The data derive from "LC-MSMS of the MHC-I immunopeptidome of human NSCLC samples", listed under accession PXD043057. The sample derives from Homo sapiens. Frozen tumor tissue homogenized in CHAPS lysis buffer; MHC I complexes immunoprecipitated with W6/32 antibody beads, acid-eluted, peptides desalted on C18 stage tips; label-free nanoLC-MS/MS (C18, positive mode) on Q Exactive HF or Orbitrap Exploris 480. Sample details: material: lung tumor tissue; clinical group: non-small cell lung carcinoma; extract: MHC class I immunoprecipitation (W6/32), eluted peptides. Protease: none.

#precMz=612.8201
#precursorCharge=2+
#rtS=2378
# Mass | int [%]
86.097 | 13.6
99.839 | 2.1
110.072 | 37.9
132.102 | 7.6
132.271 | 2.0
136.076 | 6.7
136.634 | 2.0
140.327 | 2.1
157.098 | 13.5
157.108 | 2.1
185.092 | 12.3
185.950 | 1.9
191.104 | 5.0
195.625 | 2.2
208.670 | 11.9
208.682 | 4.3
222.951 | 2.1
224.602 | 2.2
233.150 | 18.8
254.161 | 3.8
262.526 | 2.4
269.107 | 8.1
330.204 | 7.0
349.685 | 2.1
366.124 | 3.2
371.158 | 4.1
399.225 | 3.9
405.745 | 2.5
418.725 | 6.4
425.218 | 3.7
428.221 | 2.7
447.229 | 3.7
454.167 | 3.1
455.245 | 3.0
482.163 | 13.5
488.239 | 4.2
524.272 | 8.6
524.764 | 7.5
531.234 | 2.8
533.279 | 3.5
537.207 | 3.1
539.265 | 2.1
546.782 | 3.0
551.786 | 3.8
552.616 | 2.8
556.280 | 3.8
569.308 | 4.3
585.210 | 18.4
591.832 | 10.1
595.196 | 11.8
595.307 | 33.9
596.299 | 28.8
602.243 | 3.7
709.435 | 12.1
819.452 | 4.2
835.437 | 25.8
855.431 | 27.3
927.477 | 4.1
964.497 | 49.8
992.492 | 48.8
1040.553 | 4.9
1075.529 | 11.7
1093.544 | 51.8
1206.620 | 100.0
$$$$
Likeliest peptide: SPADLRTNHTL
Reliability: secure, 98%
Modified residues: none
Chemical formula: C51H85N17O18
Explained intensity: 44%
Cleavages seen: 6 of 10
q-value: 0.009
Precursor neutral mass: 1223.626 Da
Stretches of unproven order: A3-D4, L5-N8
Annotation: L/I immonium (86.097), H immonium (110.072), y1 (132.102), a2 (157.098), b2 (185.092), y2 (233.150), b4 (371.158), b8^2 (428.221), b9-17^2 (488.239), y10^2 (569.308), b8 (855.431), a9 (964.497), b9 (992.492), y9 (1040.553), b10-18 (1075.529), b10 (1093.544)